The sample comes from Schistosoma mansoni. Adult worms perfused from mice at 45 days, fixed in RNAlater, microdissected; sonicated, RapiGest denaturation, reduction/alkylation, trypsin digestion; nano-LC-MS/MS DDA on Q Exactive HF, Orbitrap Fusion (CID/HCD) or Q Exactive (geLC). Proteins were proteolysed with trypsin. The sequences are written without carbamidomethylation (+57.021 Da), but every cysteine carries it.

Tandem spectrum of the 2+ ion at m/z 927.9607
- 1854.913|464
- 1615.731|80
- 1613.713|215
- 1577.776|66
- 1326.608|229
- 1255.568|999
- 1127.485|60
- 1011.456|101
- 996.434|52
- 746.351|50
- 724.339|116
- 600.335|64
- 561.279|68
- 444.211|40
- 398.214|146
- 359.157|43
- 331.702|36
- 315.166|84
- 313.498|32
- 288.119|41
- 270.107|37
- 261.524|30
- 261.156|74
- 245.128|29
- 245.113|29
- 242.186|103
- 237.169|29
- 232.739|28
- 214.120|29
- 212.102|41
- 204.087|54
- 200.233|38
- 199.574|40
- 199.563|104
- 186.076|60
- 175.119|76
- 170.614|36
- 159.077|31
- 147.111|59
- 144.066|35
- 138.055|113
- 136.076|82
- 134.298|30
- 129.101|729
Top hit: LKGTEAPFTGEYYHNK
Probability correct: 90%
Mods: none
Explained intensity: 65%
Cleavages seen: 9 of 15
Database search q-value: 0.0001
Precursor neutral mass: 1853.907 Da
Fragment ions: 129.101 = y1-H2O; 136.076 = imm Y; 147.111 = y1; 159.077 = internal GT; 242.186 = b2; 245.128 = internal PF; 261.156 = y2; 270.107 = internal GTE-H2O; 288.119 = internal GTE; 359.157 = internal GTEA; 398.214 = y3; 561.279 = y4; 600.335 = b6; 724.339 = y5; 1011.456 = y8; 1255.568 = y10; 1326.608 = y11; 1613.713 = y14